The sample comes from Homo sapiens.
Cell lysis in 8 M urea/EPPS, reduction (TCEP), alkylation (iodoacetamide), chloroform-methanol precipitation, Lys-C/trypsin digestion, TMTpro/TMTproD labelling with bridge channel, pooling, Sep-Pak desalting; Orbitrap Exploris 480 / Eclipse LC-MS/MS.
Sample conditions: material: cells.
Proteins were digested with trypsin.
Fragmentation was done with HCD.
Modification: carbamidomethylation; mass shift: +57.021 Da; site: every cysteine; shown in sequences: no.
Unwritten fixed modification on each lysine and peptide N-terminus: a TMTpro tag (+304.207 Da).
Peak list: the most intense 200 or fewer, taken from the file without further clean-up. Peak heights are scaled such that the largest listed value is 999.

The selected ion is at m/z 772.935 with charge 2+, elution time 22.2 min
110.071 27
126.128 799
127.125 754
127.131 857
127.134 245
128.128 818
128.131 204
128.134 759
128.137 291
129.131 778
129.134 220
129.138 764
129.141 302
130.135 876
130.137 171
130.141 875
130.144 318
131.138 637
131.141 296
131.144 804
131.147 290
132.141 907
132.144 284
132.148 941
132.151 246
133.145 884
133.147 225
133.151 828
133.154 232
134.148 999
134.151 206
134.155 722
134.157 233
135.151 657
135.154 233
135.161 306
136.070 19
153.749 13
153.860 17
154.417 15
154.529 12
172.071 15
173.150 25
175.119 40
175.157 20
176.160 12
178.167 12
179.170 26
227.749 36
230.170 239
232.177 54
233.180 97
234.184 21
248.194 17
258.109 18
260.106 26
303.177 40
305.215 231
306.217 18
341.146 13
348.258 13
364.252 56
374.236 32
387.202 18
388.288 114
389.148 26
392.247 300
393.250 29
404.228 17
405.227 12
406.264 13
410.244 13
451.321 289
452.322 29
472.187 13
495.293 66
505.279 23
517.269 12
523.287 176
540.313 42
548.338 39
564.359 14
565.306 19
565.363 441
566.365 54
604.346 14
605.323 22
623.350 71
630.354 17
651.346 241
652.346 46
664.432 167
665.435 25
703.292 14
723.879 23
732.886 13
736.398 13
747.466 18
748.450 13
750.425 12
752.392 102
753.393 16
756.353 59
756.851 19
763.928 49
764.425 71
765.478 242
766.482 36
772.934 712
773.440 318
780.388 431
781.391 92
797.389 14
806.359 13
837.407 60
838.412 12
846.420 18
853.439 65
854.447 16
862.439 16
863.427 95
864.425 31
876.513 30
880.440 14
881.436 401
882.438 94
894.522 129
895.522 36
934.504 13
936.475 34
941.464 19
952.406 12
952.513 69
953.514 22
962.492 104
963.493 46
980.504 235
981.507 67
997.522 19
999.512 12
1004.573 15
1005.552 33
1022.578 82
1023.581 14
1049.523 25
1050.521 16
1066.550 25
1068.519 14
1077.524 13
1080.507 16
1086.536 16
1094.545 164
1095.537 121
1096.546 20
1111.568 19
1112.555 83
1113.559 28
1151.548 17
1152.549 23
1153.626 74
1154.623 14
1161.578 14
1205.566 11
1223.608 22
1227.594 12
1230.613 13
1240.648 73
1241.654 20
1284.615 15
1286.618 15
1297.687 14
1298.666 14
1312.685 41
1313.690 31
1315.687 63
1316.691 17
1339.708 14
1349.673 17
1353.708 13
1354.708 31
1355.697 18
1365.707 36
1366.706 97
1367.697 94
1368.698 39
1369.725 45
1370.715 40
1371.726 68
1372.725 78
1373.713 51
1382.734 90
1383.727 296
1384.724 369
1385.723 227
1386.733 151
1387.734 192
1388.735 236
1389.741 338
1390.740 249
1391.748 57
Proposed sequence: SMQETVNK
Estimated probability: 0.99
Molecular formula: C53[13C]14H115N13[15N]4O21S
Intensity explained: 83%
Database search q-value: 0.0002
Annotated peaks:
  126.128 reporter ion
  127.125 reporter ion
  127.131 reporter ion
  127.134 reporter ion
  128.128 reporter ion
  128.131 reporter ion
  128.134 reporter ion
  128.137 reporter ion
  129.131 reporter ion
  129.134 reporter ion
  129.138 reporter ion
  129.141 reporter ion
  130.135 reporter ion
  130.137 reporter ion
  130.141 reporter ion
  130.144 reporter ion
  131.138 reporter ion
  131.141 reporter ion
  131.144 reporter ion
  131.147 reporter ion
  132.141 reporter ion
  132.144 reporter ion
  132.148 reporter ion
  132.151 reporter ion
  133.145 reporter ion
  133.147 reporter ion
  133.151 reporter ion
  133.154 reporter ion
  134.148 reporter ion
  134.151 reporter ion
  134.155 reporter ion
  134.157 reporter ion
  135.151 reporter ion
  135.154 reporter ion
  135.161 reporter ion
  258.109 internal QE
  260.106 internal MQ
  305.215 tag ion
  306.217 tag ion iso1
  364.252 a1
  374.236 y4-H2O 2+
  389.148 internal MQE
  392.247 b1
  393.250 b1 iso1
  451.321 y1
  452.322 y1 iso1
  495.293 a2
  505.279 b2-H2O
  523.287 b2
  548.338 y2-NH3
  565.363 y2
  566.365 y2 iso1
  623.350 a3
  651.346 b3
  652.346 b3 iso1
  664.432 y3
  665.435 y3 iso1
  747.466 y4-H2O
  748.450 y4-NH3
  752.392 a4
  753.393 a4 iso1
  763.928 precursor-H2O 2+
  764.425 precursor-NH3 2+
  765.478 y4
  766.482 y4 iso1
  772.934 precursor 2+
  773.440 precursor 2+ iso1
  780.388 b4
  781.391 b4 iso1
  853.439 a5
  854.447 a5 iso1
  863.427 b5-H2O
  864.425 b5-H2O iso1
  876.513 y5-H2O
  881.436 b5
  882.438 b5 iso1
  894.522 y5
  895.522 y5 iso1
  952.513 a6
  953.514 a6 iso1
  962.492 b6-H2O
  963.493 b6-H2O iso1
  980.504 b6
  981.507 b6 iso1
  1004.573 y6-H2O
  1005.552 y6-NH3
  1022.578 y6
  1023.581 y6 iso1
  1066.550 a7
  1077.524 b7-NH3
  1094.545 b7
  1153.626 y7
  1154.623 y7 iso1